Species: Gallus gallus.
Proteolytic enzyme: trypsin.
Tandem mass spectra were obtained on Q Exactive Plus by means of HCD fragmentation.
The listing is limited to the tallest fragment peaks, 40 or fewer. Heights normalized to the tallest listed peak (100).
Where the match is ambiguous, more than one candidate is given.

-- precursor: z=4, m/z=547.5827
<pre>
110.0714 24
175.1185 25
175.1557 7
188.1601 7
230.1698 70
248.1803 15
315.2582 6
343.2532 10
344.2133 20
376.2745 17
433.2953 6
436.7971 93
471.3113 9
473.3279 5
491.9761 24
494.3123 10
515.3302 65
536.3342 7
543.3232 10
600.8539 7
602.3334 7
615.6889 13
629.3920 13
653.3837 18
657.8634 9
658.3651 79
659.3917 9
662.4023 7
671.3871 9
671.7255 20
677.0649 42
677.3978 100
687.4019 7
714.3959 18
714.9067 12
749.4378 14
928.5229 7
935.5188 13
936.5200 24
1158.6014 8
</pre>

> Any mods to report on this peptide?
Yes, the peptide is modified: a TMT 6/10/11-plex tag on the N-terminus, a TMT 6/10/11-plex tag on K5 and a TMT 6/10/11-plex tag on K11.

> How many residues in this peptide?
12 amino acid residues.

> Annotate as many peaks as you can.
{"436.7971": "y5^2+", "658.3651": "b7^2+", "230.1698": "whole tag", "175.1185": "y1", "491.9761": "y8^3+", "714.3959": "b4", "629.3920": "y3-17", "615.6889": "y11^3+", "714.9067": "b8^2+", "343.2532": "b1", "494.3123": "y6^2+", "543.3232": "precursor-17^4+", "471.3113": "b2", "536.3342": "b5^2+", "602.3334": "int. DK(+229.16)E", "600.8539": "b6^2+", "315.2582": "a1"}

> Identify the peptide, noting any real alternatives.
(+229.16)-LQQDK(+229.16)EDLINK(+229.16)R
Est. probability: 99%
Other possibilities: none

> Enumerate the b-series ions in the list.
b1, b2, b4, b5, b6, b7 and b8.

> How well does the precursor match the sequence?
m/z (calc) = 547.5821; error = +1.2 ppm.

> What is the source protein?
RAD50 double strand break repair protein (RAD50, A0A8V0YV55), residues 923 to 934.